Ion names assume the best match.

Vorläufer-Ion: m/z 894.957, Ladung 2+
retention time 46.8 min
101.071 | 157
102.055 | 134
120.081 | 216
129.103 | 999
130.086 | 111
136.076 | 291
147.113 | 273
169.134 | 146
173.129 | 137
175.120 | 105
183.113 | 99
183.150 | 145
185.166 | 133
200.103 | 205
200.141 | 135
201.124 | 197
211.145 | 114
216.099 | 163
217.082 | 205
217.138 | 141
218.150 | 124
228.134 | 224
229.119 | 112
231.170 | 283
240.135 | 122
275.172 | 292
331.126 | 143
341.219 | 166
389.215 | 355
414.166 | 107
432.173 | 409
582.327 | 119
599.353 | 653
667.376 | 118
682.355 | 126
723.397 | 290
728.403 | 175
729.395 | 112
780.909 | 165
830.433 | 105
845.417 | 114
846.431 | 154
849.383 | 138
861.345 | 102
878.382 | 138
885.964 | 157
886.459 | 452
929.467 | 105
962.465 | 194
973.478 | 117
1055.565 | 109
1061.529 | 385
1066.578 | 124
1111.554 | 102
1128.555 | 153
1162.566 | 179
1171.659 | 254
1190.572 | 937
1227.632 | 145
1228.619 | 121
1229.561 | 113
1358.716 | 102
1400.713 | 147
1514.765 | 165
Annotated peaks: 147.11 -> y1 +K; 218.15 -> y2 +A; 275.17 -> y3 +G; 389.22 -> y4 +N; 599.35 -> y6 +PL; 728.40 -> y7 +E; 1055.57 -> y10 +DLV; 723.40 -> y13^2 +YAR; 780.91 -> y14^2 +D; 845.42 -> y15^2 +E; 229.12 -> b2 +VE; 849.38 -> b7; 962.47 -> b8 +L; 1061.53 -> b9 +V; 1190.57 -> b10 +E; 1400.71 -> b12 +PL; 1514.77 -> b13 +N; 129.10 -> y1-H2O; 130.09 -> y1-NH3; 200.14 -> y2-H2O; 582.33 -> y6-NH3; 201.12 -> a2; 885.96 -> prec-H2O^2; 886.46 -> prec-NH3^2; 183.15 -> int PL-CO; 211.15 -> int PL; 228.13 -> int LN; 102.06 -> imm. E; 136.08 -> imm. Y
Candidate peptides:
1. VEDYARDLVEPLNGAK, strong, 90%
Modified residues: none
Calculated mass: 1787.9054 Da
Explained intensity: 59%
Protein: Methyl-coenzyme M reductase subunit gamma (mcrG, Q6LWZ6)
Position in protein: 65-80
Organism: Methanococcus maripaludis
Measured neutral mass: 1787.899 Da
Residues the ladder does not order: Y4-R6, P11-L12

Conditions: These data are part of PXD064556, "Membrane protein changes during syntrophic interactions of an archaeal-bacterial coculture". Organisms in this study: Nitratidesulfovibrio vulgaris str. Hildenborough and Methanococcus maripaludis S2. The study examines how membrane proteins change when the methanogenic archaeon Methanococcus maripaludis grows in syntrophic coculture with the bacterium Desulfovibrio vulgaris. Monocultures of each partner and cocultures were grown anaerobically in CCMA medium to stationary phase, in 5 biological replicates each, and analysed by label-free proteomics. Conditions of this sample: treatment: monoculture; material: whole cells; medium: CCMA medium, anaerobic, 37 °C; time: stationary phase. Proteolysis: trypsin. Acquired on Orbitrap Exploris 480 with HCD.